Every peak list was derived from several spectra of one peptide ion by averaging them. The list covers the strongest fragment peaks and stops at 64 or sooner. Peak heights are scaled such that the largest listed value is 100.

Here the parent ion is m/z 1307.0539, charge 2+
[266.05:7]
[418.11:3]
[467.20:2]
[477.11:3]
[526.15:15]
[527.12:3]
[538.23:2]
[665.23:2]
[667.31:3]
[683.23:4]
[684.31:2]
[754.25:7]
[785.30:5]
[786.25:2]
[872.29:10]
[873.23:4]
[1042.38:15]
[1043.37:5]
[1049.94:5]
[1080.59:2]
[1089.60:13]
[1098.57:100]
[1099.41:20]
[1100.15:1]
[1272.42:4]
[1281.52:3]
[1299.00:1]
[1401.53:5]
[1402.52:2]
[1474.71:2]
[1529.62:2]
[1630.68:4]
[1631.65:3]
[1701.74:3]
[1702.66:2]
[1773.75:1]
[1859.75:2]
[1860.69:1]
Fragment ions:
- 1098.57: y(22)++
- 1042.38: y(10)
- 526.15: y(4)
- 1089.60: y(22)-H2O++
- 872.29: y(8)
- 754.25: b(8)
- 1043.37: y(10) M+1
- 785.30: y(7)
- 1401.53: y(13)
- 1049.94: y(21)++
- 1630.68: y(15)
- 1272.42: y(12)
- 873.23: y(8) M+1
- 683.23: b(7)
- 418.11: b(4)
- 527.12: y(4) M+1
- 1701.74: y(16)
- 1631.65: y(15) M+1
- 1529.62: y(14)
- 665.23: b(7)-H2O
- 1402.52: y(13) M+1
- 1702.66: y(16) M+1
- 1859.75: y(18)
- 786.25: y(7) M+1
- 684.31: b(7) M+1
- 1860.69: y(18) M+1
Best candidate: SNESPPAASAATQEDDGLSSGDMGYR (very strong)
Mods: none
Theoretical neutral mass: 2612.0933 Da
Share of listed intensity explained: 83%
Bond coverage: 13 of 25
Order not fixed by the main ion series: S1-S4, P6-A7, S9-A10, G17-L18, S20-D22, M23-R26

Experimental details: In terms of species, the sample is from Zea mays. Acquired with HCD fragmentation. The fragment scans are low resolution (about ±0.5 m/z).